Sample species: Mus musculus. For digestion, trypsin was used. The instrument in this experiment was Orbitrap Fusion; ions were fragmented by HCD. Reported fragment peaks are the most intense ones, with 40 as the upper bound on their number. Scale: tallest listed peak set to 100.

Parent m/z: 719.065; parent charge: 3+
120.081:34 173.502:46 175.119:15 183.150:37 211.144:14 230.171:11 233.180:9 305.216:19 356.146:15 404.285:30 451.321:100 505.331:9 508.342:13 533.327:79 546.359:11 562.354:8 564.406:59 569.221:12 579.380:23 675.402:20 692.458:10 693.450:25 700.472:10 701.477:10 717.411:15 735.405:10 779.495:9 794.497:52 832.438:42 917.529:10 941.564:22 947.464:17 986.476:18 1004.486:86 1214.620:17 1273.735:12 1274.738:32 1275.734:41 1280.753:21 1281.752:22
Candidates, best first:
- [TMTpro]-VEPSDN[Deamidated]GPLFTELK[TMTpro] (prob. 0.99)
Mods: a TMTpro tag on the N-terminus, deamidation on N6 and a TMTpro tag on K14 | Calculated monoisotopic mass: 2154.1705 Da | Share of listed intensity explained: 66% | Bond coverage: 11 of 13 | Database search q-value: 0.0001
Labelled peaks: 120.08 imm F, 183.15 PL-CO internal, 211.14 PL internal, 305.22 whole tag, 404.29 b1, 451.32 y1, 505.33 a2, 533.33 b2, 564.41 y2, 569.22 PSDN[Deamidated]GP internal, 693.45 y3, 717.41 b4, 794.50 y4, 832.44 b5, 941.56 y5, 947.46 b6, 986.48 b7-H2O, 1004.49 b7, 1214.62 b9